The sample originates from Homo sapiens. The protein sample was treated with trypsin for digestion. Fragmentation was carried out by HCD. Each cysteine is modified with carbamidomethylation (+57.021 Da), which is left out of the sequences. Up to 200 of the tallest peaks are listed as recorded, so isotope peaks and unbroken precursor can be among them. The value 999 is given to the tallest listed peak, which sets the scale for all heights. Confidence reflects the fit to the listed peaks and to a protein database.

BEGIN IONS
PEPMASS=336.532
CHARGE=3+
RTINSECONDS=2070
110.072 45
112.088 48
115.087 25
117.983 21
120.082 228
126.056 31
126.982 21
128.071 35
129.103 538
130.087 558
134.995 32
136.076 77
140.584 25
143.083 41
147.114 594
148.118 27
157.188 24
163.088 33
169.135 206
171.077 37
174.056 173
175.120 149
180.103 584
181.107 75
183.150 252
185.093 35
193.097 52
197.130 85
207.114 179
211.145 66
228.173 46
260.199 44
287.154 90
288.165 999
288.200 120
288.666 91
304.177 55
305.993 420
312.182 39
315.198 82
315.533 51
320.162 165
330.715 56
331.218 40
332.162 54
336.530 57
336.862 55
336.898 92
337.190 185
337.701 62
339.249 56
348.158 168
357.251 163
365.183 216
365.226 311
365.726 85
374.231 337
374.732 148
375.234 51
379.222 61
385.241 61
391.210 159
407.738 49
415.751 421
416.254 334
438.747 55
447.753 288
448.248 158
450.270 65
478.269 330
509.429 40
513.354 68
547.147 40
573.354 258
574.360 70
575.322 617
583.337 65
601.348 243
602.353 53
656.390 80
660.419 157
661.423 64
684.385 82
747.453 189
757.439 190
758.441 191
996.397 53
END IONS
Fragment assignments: y1 (147.114) | y1-NH3 (130.087) | y1-H2O (129.103) | y7-CH4SO^2 (415.751) | y6^2 (374.231) | y7-CH4SO^2 13C (416.254) | y6-H2O^2 (365.226) | y7^2 (447.753) | immonium F (120.082) | y6 (747.453) | b3 (348.158) | a3 (320.162) | y3 (357.251) | internal SFR (391.210) | y5 (660.419) | y6^2 13C (374.732) | y6-H2O^2 13C (365.726) | b2-CH4SO (197.130) | b6-CH4SO (684.385) | p-CH4SO^3 (315.198) | y4 (513.354) | y5 13C (661.423) | p^3 (336.530) | y5^2 (330.715) | y7-H2O^2 (438.747) | p^3 13C (336.862) | p-CH4SO^3 13C (315.533) | y6^2 13C2 (375.234) | immonium R-NH3 (112.088) | y2 (260.199) | y5^2 13C (331.218) | y1 13C (148.118)
Proposed sequence: LM(+15.99)SFRPIK, probability 99%
Mods: oxidation on M2 | Calculated monoisotopic mass: 1006.5634 Da | Intensity explained: 44% | Bond coverage: 7 of 7 | Precursor neutral mass: 1006.574 Da | Stretches of unproven order: none